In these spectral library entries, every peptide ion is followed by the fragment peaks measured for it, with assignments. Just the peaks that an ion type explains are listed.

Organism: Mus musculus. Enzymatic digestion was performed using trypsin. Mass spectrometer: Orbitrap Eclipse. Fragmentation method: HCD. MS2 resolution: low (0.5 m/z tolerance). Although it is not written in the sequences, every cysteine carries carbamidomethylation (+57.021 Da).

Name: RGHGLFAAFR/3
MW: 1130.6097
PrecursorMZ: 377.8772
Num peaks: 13
176.06 685 b3++
204.63 896 b4++
247.24 953 b7+++
261.18 539 b5++
305.20 285 y2-NH3+
380.26 286 a4+
393.28 507 y3+
408.23 999 b4+
409.30 227 b4+ isotope
464.28 966 y4+
465.24 279 y4+ isotope
521.34 542 b5+
611.24 950 y5+
Assignment confidence: secure, 99%